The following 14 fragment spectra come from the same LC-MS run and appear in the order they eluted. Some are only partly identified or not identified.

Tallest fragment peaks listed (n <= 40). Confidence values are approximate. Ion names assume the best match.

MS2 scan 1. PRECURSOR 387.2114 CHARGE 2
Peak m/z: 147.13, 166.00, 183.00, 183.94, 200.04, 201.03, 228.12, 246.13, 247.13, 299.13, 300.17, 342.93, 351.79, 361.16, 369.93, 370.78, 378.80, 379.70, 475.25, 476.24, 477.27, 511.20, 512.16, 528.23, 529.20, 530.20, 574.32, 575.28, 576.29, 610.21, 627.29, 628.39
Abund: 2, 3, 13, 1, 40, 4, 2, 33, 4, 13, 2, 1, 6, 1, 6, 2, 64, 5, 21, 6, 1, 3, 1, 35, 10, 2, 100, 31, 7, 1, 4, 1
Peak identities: 147.13 [y1]; 183.00 [b2-NH3]; 200.04 [b2]; 246.13 [y2]; 299.13 [b3]; 351.79 [y6++]; 361.16 [y3]; 475.25 [y4]; 476.24 [y4 iso1]; 511.20 [b5-NH3]; 512.16 [b5-NH3 iso1]; 528.23 [b5]; 529.20 [b5 iso1]; 574.32 [y5]; 575.28 [y5 iso1]; 627.29 [b6]; 628.39 [b6 iso1]
Peptide matches:
#1 AQVNDVK (99%)
Chemical formula: C32H56N10O12; Share of listed intensity explained: 75%; Residues whose order the peaks leave open: none

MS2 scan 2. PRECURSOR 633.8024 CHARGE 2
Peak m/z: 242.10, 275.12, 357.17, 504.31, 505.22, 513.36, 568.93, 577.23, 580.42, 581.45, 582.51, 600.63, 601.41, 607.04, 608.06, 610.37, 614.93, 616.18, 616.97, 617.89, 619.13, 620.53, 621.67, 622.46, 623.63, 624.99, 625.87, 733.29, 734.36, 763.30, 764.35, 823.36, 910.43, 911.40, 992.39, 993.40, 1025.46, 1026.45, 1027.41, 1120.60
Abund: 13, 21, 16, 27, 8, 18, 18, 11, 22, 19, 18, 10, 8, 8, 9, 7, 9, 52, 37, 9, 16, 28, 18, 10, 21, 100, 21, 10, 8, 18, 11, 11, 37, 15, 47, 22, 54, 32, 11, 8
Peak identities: 242.10 [b2]; 275.12 [y2]; 357.17 [b3]; 504.31 [y4]; 505.22 [y4 iso1]; 513.36 [y9++]; 577.23 [y10++]; 624.99 [p-H2O++]; 763.30 [b7]; 764.35 [b7 iso1]; 823.36 [y7]; 910.43 [y8]; 911.40 [y8 iso1]; 992.39 [b9]; 993.40 [b9 iso1]; 1025.46 [y9]; 1026.45 [y9 iso1]; 1120.60 [b10]
Peptide matches:
#1 LQDSGFDNDKK (99%)
Chemical formula: C53H83N15O21; Share of listed intensity explained: 56%; Residues whose order the peaks leave open: G5-D7, N8-D9

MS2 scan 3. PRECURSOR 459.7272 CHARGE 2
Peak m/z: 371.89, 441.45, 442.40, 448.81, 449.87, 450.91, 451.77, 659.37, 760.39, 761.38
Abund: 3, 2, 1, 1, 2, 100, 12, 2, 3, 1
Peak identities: 371.89 [y6-H2O++]; 450.91 [p-H2O++]; 659.37 [y5]; 760.39 [y6]; 761.38 [y6 iso1]
Peptide matches:
#1 TGTYTFTK (90%)
Chemical formula: C42H63N9O14; Share of listed intensity explained: 86%; Residues whose order the peaks leave open: T1-G2, Y4-K8

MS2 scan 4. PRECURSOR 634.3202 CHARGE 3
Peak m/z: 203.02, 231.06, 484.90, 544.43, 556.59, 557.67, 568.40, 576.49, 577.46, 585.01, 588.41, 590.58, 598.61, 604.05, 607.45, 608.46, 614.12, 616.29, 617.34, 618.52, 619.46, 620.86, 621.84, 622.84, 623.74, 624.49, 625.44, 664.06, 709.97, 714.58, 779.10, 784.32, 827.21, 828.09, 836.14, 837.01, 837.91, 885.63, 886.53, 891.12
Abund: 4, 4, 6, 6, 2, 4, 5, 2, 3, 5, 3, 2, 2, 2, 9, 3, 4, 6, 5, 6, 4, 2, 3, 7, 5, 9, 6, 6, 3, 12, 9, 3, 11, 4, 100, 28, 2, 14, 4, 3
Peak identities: 203.02 [a2]; 231.06 [b2]; 607.45 [y11++]; 664.06 [y12++]; 714.58 [y13++]; 779.10 [y14++]; 827.21 [y15-H2O++]; 836.14 [y15++]; 885.63 [y16++]
Peptide matches:
#1 MVNETITQNDGTHSIIK (90%)
Chemical formula: C79H133N23O29S; Share of listed intensity explained: 53%; Residues whose order the peaks leave open: T7-K17

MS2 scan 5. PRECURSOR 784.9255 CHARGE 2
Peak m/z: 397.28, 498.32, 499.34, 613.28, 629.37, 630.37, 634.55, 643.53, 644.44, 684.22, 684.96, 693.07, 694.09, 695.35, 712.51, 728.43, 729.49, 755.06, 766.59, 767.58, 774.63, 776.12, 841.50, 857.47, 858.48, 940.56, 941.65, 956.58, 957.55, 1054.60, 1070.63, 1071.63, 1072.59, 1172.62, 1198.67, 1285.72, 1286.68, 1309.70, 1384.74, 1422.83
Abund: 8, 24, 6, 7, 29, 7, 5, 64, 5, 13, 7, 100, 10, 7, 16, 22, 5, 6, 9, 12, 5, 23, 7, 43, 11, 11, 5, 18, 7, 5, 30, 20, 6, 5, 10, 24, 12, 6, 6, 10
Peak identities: 397.28 [y3]; 498.32 [y4]; 499.34 [b5]; 613.28 [b6]; 629.37 [y5]; 630.37 [y5 iso1]; 634.55 [y11-H2O++]; 643.53 [y11++]; 693.07 [y12++]; 695.35 [b7-NH3]; 712.51 [b7]; 728.43 [y6]; 729.49 [y6 iso1]; 776.12 [p-H2O++]; 841.50 [b8]; 857.47 [y7]; 858.48 [y7 iso1]; 940.56 [b9]; 941.65 [b9 iso1]; 956.58 [y8]; 957.55 [y8 iso1]; 1054.60 [b10-NH3]; 1070.63 [y9]; 1071.63 [b10]; 1072.59 [b10 iso1]; 1172.62 [b11]; 1198.67 [y10]; 1285.72 [y11]; 1286.68 [y11 iso1]; 1309.70 [b12]; 1384.74 [y12]; 1422.83 [b13]
Peptide matches:
#1 AIVSQNVEVMTHLK (99%)
Chemical formula: C68H117N19O21S; Share of listed intensity explained: 89%; Residues whose order the peaks leave open: A1-I2

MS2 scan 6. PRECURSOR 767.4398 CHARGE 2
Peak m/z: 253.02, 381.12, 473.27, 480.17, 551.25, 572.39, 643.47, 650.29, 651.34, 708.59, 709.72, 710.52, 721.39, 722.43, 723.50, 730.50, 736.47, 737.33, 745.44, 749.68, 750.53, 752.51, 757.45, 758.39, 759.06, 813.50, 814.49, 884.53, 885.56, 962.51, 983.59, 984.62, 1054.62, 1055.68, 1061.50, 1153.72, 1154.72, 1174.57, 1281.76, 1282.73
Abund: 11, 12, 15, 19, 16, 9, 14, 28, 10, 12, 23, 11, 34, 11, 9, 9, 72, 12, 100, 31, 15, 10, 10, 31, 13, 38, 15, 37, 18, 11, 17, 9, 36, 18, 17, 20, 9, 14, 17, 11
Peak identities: 253.02 [b2]; 381.12 [b3]; 473.27 [y4]; 480.17 [b4]; 551.25 [b5]; 572.39 [y5]; 643.47 [y6]; 650.29 [b6]; 651.34 [b6 iso1]; 721.39 [b7]; 722.43 [b7 iso1]; 758.39 [p-H2O++]; 813.50 [y8]; 814.49 [y8 iso1]; 884.53 [y9]; 885.56 [y9 iso1]; 962.51 [b10]; 983.59 [y10]; 984.62 [y10 iso1]; 1054.62 [y11]; 1055.68 [y11 iso1]; 1061.50 [b11]; 1153.72 [y12]; 1154.72 [y12 iso1]; 1174.57 [b12]; 1281.76 [y13]; 1282.73 [y13 iso1]
Peptide matches:
#1 DHQVAVAGLAVIVNK (99%)
Chemical formula: C68H116N20O20; Share of listed intensity explained: 60%; Residues whose order the peaks leave open: D1-H2, G8-L9, V13-K15

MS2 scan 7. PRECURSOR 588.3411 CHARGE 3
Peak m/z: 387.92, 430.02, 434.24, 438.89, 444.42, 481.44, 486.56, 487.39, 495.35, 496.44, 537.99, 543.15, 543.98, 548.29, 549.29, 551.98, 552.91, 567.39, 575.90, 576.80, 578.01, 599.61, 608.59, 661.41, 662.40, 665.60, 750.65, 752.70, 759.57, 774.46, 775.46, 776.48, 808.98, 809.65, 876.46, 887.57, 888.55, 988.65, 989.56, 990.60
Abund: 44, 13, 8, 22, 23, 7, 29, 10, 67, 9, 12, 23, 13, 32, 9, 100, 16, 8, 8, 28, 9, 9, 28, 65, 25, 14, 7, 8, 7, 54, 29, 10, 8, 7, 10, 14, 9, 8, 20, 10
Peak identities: 387.92 [y7++]; 434.24 [y4]; 438.89 [b8++]; 444.42 [y8++]; 548.29 [y5]; 549.29 [y5 iso1]; 551.98 [b10++]; 599.61 [b11-H2O++]; 608.59 [b11++]; 661.41 [y6]; 662.40 [y6 iso1]; 665.60 [b12++]; 750.65 [b14-H2O++]; 759.57 [b14++]; 774.46 [y7]; 808.98 [b15++]; 876.46 [b8]; 887.57 [y8]; 888.55 [y8 iso1]; 988.65 [y9]; 989.56 [b9]; 990.60 [b9 iso1]
Peptide matches:
#1 LKGTNNFTIIINSTVK (99%)
Chemical formula: C79H135N21O24; Share of listed intensity explained: 63%; Residues whose order the peaks leave open: L1-F7, S13-T14

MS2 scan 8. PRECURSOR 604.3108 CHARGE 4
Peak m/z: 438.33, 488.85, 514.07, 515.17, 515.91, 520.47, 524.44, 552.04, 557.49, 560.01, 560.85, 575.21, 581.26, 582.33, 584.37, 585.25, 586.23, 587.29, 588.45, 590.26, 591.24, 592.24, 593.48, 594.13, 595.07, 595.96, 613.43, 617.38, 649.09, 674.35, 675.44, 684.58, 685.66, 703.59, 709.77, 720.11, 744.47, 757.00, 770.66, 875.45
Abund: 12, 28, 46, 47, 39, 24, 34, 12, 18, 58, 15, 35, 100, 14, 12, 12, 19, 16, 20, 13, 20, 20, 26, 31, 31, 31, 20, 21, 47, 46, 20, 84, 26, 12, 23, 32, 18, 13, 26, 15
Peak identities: 515.17 [y13++]; 560.01 [y6 or b11++]; 613.43 [y15++]; 617.38 [y7]; 649.09 [y16++]; 674.35 [y8]; 675.44 [y8 iso1]; 684.58 [y17++]; 720.11 [y18++]; 770.66 [y19++]; 875.45 [b8]
Peptide matches:
#1 AIEEEFGVTAAAPVAAAAAGGEAAAAK (90%)
Chemical formula: C105H168N28O37; Share of listed intensity explained: 37%; Residues whose order the peaks leave open: A1-V8, P13-V14, G21-K27

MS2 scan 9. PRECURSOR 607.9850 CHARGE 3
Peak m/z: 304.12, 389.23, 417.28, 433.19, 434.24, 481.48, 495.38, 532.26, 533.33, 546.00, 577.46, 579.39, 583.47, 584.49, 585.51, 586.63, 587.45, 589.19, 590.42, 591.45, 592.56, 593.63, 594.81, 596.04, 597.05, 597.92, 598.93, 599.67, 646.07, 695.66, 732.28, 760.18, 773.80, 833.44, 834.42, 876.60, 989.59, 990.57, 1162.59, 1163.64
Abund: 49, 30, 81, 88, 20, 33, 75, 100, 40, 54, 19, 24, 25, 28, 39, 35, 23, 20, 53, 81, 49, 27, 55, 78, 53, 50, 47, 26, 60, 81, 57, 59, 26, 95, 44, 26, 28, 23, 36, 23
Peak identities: 304.12 [y2]; 389.23 [b3]; 417.28 [y7++]; 433.19 [y3]; 434.24 [y3 iso1]; 495.38 [b9++]; 532.26 [y4]; 533.33 [y4 iso1]; 546.00 [b10++]; 646.07 [b12++]; 695.66 [b13++]; 732.28 [y6]; 760.18 [b14++]; 833.44 [y7]; 834.42 [y7 iso1]; 989.59 [b9]
Peptide matches:
#1 FLKPGFDAITEAVEER (90%)
Chemical formula: C83H128N20O26; Share of listed intensity explained: 52%; Residues whose order the peaks leave open: F1-K3, P4-I9, E11-A12, E15-R16

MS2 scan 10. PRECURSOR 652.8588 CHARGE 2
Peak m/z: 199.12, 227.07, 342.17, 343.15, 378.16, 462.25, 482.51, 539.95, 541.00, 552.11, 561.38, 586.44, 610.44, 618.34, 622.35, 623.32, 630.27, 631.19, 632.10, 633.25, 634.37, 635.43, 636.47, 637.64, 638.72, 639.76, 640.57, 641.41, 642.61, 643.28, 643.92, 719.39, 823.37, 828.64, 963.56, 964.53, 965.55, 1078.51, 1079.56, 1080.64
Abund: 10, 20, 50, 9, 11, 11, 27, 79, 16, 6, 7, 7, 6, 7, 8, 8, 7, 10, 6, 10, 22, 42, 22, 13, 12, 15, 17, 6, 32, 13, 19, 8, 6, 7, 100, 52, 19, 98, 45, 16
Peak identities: 199.12 [a2]; 227.07 [b2]; 342.17 [b3]; 462.25 [y4]; 482.51 [y9++]; 539.95 [y10++]; 561.38 [y5]; 586.44 [b5]; 630.27 [y6-H2O]; 643.92 [p-H2O++]; 719.39 [y7]; 963.56 [y9]; 964.53 [y9 iso1]; 1078.51 [y10]; 1079.56 [y10 iso1]
Peptide matches:
#1 ILDPFASVDSIK (90%)
Chemical formula: C60H97N13O19; Share of listed intensity explained: 61%; Residues whose order the peaks leave open: P4-F5, A6-S7, D9-K12

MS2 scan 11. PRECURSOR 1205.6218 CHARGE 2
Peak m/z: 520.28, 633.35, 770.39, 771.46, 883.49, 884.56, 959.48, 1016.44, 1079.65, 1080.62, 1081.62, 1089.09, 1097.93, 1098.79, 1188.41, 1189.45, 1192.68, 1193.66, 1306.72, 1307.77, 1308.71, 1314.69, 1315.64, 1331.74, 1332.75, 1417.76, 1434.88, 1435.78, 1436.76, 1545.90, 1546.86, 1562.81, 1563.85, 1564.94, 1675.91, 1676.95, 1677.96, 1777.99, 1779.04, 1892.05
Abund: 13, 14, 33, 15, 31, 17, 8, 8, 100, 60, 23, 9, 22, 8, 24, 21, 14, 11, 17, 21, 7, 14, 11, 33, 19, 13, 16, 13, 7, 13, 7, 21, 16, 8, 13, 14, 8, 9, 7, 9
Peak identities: 520.28 [y4]; 633.35 [y5]; 770.39 [y6]; 771.46 [y6 iso1]; 883.49 [y7]; 884.56 [y7 iso1]; 959.48 [b8-NH3]; 1079.65 [y9]; 1080.62 [y9 iso1]; 1097.93 [y18++]; 1192.68 [y10]; 1193.66 [y10 iso1]; 1306.72 [y11]; 1314.69 [b11-NH3]; 1315.64 [b11-NH3 iso1]; 1331.74 [b11]; 1332.75 [b11 iso1]; 1417.76 [y12-NH3]; 1434.88 [y12]; 1435.78 [y12 iso1]; 1545.90 [y13-NH3]; 1546.86 [y13-NH3 iso1]; 1562.81 [y13]; 1563.85 [y13 iso1]; 1675.91 [y14]; 1676.95 [y14 iso1]; 1777.99 [b15]; 1779.04 [b15 iso1]
Peptide matches:
#1 SEYNQLLQQNLPVLHIEESR (99%)
Chemical formula: C105H168N30O35; Share of listed intensity explained: 79%; Residues whose order the peaks leave open: S1-E2, Y3-L6, P12-V13, E17-R20

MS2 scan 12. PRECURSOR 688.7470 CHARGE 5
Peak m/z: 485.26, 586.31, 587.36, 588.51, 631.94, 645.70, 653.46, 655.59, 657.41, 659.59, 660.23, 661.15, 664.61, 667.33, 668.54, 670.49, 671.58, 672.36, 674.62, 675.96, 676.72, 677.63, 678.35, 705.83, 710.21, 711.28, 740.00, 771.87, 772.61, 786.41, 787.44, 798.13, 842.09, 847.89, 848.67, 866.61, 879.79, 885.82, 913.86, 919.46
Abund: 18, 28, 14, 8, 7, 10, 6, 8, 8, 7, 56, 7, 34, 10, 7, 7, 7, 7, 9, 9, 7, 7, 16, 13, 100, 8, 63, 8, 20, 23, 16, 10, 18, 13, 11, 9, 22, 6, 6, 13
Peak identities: 485.26 [y3]; 586.31 [y4]; 667.33 [y5-H2O]; 786.41 [y6]
Peptide matches:
#1 VDDKEVASPSDLQSLLYGHQVGDSITVTFYR (60%)

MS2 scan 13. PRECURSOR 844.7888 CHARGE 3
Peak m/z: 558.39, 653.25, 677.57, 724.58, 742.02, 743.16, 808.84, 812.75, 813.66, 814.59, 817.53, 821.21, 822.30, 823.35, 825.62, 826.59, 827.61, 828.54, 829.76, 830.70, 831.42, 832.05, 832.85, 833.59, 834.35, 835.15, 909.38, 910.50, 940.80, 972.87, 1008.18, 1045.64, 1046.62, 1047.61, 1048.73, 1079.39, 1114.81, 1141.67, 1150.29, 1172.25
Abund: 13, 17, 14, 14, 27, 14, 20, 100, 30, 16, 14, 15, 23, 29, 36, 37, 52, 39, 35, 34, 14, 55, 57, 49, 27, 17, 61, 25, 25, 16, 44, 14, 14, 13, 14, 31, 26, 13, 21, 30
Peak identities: 653.25 [y6]; 677.57 [b14++]; 812.75 [b17++]; 832.05 [b18-H2O++]; 909.38 [y9]; 910.50 [y9 iso1]; 940.80 [b20++]; 1008.18 [y10]; 1079.39 [b22++]; 1114.81 [b23++]; 1150.29 [b24++]
Peptide matches:
#1 QGAIINISSVVGLTGNVGQANYAASK (60%)

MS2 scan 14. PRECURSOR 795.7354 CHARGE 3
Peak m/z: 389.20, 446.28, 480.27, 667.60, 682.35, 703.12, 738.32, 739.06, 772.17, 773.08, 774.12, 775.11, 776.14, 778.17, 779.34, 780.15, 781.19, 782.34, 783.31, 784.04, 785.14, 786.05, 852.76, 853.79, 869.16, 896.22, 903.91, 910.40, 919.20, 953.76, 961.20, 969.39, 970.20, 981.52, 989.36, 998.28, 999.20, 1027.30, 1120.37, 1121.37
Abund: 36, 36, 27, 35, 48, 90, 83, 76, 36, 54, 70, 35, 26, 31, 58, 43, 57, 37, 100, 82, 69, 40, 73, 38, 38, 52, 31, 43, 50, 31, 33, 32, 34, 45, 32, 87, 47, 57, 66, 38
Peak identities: 480.27 [y4]; 667.60 [b12++]; 682.35 [y6]; 703.12 [b13++]; 738.32 [b14++]; 852.76 [b16++]; 896.22 [b17++]; 910.40 [y8]; 953.76 [b18++]; 981.52 [y9]; 1027.30 [b19++]; 1120.37 [b21++]
Peptide matches:
#1 SYGIRPSFIIAQAALDSDFGEK (90%)
Chemical formula: C108H165N27O34; Share of listed intensity explained: 32%; Residues whose order the peaks leave open: S1-Q12, L15-D16, G20-E21

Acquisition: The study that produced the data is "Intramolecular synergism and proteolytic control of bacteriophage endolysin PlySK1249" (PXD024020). The study covers Streptococcus agalactiae FSL S3-026 and Streptococcus dysgalactiae subsp. equisimilis SK1249. Digest: trypsin. Expect fragment mass errors of up to 0.5 m/z.